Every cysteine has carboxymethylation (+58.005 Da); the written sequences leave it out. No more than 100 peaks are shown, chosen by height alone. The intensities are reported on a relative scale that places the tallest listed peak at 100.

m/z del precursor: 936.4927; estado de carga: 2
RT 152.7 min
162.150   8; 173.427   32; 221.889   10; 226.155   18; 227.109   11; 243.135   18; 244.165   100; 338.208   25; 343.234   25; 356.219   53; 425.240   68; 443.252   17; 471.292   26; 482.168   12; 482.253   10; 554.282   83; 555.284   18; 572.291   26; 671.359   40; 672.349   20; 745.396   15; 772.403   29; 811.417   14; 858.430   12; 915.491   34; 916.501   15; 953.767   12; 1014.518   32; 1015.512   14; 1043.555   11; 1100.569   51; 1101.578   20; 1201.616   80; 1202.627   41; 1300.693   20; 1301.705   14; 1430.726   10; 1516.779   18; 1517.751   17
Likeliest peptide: [Formyl]-LTLSEVTGQGLCIGAVPK, 0.90
Theoretical neutral mass: 1870.9710 Da
Error: -0.1 ppm
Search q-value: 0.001
Precursor neutral mass: 1870.971 Da
Order taken from the database: L1-T2, C12-I13, G14-A15, P17-K18
Annotation: 244.17: y(2); 554.28: b(5)-H2O; 1201.62: y(12); 425.24: b(4)-H2O; 356.22: b(3); 1100.57: y(11); 1202.63: y(12) iso1; 671.36: b(6); 915.49: y(9); 1014.52: b(10); 772.40: b(7); 471.29: y(5); 572.29: b(5); 343.23: y(3); 338.21: b(3)-H2O; 1101.58: y(11) iso1; 1300.69: y(13); 1516.78: y(15); 243.14: b(2); 226.16: y(2)-H2O; 555.28: b(5)-H2O iso1; 443.25: b(4); 916.50: y(9) iso1; 745.40: y(7); 811.42: b(8)-H2O; 1301.71: y(13) iso1; 1043.56: y(10)

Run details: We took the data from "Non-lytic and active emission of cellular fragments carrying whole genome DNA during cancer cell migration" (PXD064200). Material from Mus musculus was analysed. The protease here was trypsin. The spectra were recorded on Orbitrap Fusion.